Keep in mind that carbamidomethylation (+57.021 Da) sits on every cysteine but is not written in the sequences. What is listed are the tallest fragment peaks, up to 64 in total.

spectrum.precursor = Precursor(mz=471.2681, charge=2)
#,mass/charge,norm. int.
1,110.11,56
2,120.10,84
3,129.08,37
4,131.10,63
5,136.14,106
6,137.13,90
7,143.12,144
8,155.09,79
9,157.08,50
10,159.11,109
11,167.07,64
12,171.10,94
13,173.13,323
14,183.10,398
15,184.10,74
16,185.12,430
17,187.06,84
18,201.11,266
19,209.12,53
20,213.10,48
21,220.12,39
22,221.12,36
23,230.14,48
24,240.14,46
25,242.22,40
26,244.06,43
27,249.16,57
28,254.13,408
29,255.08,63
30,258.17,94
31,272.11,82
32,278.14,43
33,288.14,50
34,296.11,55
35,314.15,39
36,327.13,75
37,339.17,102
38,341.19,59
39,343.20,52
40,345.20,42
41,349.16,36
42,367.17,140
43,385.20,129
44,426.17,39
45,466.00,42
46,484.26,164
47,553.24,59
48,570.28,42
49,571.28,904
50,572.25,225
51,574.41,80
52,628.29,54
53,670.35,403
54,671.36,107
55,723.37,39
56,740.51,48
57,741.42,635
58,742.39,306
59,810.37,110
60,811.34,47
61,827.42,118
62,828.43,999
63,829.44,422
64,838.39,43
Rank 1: ISAVSVAER[+10.0083] (confidence 99%)
Modified residues: a heavy SILAC label on R9 | Formula: C33[13C]6H70N8[15N]4O14 | Theoretical neutral mass: 940.5217 Da | Explained intensity: 74% | Bonds covered: 8 of 8 | Protein match: ATP-dependent RNA helicase A (DHX9, Q08211) | Position in protein: 448-456 | Protein's organism: Homo sapiens | Residues whose order the peaks leave open: none
Peak annotations: y1-H2O at 167.07, a2 at 173.13, b2-H2O at 183.10, y1 at 185.12, b2 at 201.11, a3 at 244.06, b3-H2O at 254.13, b3 at 272.11, y2-H2O at 296.11, y2 at 314.15, a4 at 343.20, y3-H2O at 367.17, y3 at 385.20, y4 at 484.26, y5-H2O at 553.24, y5 at 571.28, y5 M+1 at 572.25, b7 at 628.29, y6 at 670.35, y6 M+1 at 671.36, y7-H2O at 723.37, y7 at 741.42, y7 M+1 at 742.39, y8-H2O at 810.37, y8 at 828.43, y8 M+1 at 829.44

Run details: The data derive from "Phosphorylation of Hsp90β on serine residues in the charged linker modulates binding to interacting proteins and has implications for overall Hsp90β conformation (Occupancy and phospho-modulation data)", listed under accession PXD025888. The sample is from Homo sapiens. Note that the instrument was Orbitrap Fusion. Expect fragment mass errors of up to 0.5 m/z.